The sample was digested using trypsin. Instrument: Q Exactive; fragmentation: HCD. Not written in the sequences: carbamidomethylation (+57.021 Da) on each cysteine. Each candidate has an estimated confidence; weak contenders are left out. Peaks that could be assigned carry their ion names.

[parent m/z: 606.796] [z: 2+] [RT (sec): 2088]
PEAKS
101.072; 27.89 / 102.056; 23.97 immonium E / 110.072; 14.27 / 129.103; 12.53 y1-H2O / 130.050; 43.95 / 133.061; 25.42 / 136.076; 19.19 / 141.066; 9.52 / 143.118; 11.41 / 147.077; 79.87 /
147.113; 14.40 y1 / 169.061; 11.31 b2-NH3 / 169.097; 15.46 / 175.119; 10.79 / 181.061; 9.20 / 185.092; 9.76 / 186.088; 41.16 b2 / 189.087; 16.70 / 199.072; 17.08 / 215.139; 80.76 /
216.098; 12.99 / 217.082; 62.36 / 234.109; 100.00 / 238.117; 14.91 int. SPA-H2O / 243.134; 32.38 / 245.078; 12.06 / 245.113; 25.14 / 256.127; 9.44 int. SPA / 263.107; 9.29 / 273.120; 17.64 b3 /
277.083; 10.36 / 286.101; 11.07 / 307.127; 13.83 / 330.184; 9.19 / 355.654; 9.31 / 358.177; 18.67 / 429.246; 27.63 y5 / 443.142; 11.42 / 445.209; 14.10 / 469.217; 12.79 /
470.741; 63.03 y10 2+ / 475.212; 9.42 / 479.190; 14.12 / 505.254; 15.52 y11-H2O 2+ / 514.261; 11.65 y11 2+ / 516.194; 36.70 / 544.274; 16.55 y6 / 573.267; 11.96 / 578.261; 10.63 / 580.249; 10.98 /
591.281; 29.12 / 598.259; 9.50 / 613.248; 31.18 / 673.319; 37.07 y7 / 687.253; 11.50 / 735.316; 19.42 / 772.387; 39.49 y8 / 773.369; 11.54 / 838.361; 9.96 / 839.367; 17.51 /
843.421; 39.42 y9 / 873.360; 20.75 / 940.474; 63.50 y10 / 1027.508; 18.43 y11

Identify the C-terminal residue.
That is lysine (K).

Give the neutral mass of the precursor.
1211.577 Da = 2 × (m/z − 1.00728).

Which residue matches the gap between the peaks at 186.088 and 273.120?
Here the gap is 87.032, a match for serine (S) with its residue mass of 87.032.

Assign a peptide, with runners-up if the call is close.
1) ANSPAVEDGPGAK | high